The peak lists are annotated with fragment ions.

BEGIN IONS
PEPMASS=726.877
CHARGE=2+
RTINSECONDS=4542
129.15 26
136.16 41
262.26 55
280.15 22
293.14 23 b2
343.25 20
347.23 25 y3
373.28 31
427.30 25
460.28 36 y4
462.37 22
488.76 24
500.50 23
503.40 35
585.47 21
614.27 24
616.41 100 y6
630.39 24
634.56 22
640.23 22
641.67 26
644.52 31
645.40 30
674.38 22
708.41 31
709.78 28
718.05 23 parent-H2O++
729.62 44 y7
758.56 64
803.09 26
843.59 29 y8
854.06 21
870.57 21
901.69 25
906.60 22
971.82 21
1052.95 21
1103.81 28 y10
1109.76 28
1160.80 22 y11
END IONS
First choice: YEGPYNLGVIATR - 99%
Monoisotopic mass: 1451.7409 Da
Backbone bonds with an ion: 7 of 12
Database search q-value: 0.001
Species: Deinococcus radiodurans
Observed mass: 1451.739 Da
Order taken from the database: Y1-E2, P4-Y5, G8-V9, A11-R13

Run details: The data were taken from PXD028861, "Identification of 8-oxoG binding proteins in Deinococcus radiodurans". Species of origin: Deinococcus radiodurans R1 = ATCC 13939 = DSM 20539. The sample: strain: R1 (ATCC 13939); material: whole-cell lysate; genotype: wild type; treatment: 8-oxoG-modified RNA bait; medium: TGY; time: harvested at OD600 0.8; extract: RNA affinity pull-down eluate. Digested with trypsin. Fragmentation by HCD. Low-resolution MS/MS; allow 0.5 m/z on fragment masses.